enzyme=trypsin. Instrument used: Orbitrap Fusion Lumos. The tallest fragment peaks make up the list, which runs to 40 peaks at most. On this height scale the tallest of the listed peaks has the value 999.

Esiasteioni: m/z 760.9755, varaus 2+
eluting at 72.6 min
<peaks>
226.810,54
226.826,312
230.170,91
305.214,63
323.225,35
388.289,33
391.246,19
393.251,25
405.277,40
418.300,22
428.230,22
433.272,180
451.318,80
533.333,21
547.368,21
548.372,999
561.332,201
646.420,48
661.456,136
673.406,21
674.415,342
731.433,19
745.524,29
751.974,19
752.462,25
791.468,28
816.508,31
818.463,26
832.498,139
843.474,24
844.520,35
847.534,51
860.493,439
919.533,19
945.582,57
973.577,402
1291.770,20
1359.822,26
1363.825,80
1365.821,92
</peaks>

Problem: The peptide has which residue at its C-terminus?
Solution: Lysine (K).

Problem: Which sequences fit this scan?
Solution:
1. (tmtpro)-QQLWIPK(tmtpro), probability 99%

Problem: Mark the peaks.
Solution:
* 305.214 = cleaved tag
* 405.277 = a1
* 428.230 = int. QLW
* 433.272 = b1
* 451.318 = y1
* 533.333 = a2
* 548.372 = y2
* 561.332 = b2
* 646.420 = a3
* 661.456 = y3
* 674.415 = b3
* 751.974 = p-H2O^2
* 752.462 = p-NH3^2
* 832.498 = a4
* 843.474 = b4-NH3
* 847.534 = y4
* 860.493 = b4
* 945.582 = a5
* 973.577 = b5

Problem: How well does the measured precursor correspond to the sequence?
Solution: We calculate m/z 760.9759, so the error is -0.5 ppm.

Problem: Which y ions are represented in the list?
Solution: y1, y2, y3 and y4.

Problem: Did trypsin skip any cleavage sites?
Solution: Missed sites: 0.

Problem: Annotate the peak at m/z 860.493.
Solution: The identity of the m/z 860.493 peak is b4: the first 4 residues (QQLW), charge 1+.